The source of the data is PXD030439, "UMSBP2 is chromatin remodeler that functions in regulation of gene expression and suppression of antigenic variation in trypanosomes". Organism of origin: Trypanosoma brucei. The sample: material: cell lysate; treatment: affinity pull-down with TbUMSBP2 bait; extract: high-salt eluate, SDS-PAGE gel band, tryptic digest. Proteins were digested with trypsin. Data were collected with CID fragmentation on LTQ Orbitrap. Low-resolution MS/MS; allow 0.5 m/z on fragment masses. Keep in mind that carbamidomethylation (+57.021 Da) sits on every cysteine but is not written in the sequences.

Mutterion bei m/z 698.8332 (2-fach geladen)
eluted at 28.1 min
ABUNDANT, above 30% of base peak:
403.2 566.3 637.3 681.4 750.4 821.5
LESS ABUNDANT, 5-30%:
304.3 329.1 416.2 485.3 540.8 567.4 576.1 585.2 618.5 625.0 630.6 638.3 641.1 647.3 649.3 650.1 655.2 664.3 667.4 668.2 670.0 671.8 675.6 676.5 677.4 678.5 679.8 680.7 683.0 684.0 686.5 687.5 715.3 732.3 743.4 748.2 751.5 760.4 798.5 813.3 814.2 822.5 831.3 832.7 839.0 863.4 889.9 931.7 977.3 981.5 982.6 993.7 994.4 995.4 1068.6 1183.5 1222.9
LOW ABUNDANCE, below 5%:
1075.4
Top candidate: VNDSCALAYVER, probability 0.99
Formula: C58H93N17O21S; Precursor mass error: +4.7 ppm; Intensity explained: 60%; Species: Trypanosoma brucei; Observed mass: 1395.652 Da; Order not shown by the fragments: E11-R12
Identified fragments: 566.3 y4, 637.3 y5, 403.2 y3, 821.5 y7, 750.4 y6, 1183.5 y10, 1068.6 y9, 831.3 b8, 994.4 b9, 567.4 y4 M+1, 981.5 y8, 751.5 y6 M+1, 743.4 b7-NH3, 304.3 y2, 647.3 b6, 760.4 b7, 995.4 b9 M+1, 813.3 b8-H2O, 649.3 y11++, 638.3 y5 M+1, 977.3 b9-NH3, 329.1 b3, 576.1 b5, 416.2 b4, 822.5 y7 M+1, 1075.4 b10-H2O